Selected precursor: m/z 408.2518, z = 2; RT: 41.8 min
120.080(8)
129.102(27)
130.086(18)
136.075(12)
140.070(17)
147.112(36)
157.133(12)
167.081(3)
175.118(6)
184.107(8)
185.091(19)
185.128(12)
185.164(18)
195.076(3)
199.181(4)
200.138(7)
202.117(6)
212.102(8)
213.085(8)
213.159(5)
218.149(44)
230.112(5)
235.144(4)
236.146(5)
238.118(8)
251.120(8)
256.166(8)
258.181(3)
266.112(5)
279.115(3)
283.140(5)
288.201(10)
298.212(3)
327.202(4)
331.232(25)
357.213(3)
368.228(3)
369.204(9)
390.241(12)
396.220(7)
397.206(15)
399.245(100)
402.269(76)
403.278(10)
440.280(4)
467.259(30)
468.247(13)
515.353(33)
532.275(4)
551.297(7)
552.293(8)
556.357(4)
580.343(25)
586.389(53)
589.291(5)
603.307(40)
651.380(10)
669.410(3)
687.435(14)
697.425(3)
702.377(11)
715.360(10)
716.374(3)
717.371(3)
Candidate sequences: {"QTALALAK": "99%"}
PTMs: none; Molecular formula: C36H66N10O11; Calculated mass: 814.4913 Da; Precursor mass error: -2.7 ppm; Matched intensity: 68%; Backbone bonds with an ion: 7 of 7; From protein: 3-hydroxyacyl-CoA dehydrogenase type-2 (HSD17B10, Q99714); Species: Homo sapiens; Cleavage: one end was not made by the enzyme; Residues the ladder does not order: none
Assigned peaks: 129.102 is y1-H2O | 130.086 is y1-NH3 | 147.112 is y1 | 157.133 is internal AL-CO | 185.128 is internal AL | 200.138 is y2-H2O | 202.117 is a2 | 212.102 is b2-H2O | 213.085 is b2-NH3 | 218.149 is y2 | 230.112 is b2 | 256.166 is internal ALA | 258.181 is y5++ | 283.140 is b3-H2O | 298.212 is internal LAL | 331.232 is y3 | 357.213 is internal TALA | 396.220 is b4-H2O | 397.206 is b4-NH3 | 399.245 is precursor-H2O++ | 402.269 is y4 | 467.259 is b5-H2O | 468.247 is b5-NH3 | 515.353 is y5 | 580.343 is b6-H2O | 586.389 is y6 | 651.380 is b7-H2O | 687.435 is y7

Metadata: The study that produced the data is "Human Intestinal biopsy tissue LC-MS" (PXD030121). Origin (species): Homo sapiens. The sample: material: colon biopsy tissue; clinical group: severe ulcerative colitis; treatment: none (no infliximab history). The peptides result from digestion with trypsin. Instrument used: Orbitrap Exploris 480. Fragmentation used: HCD.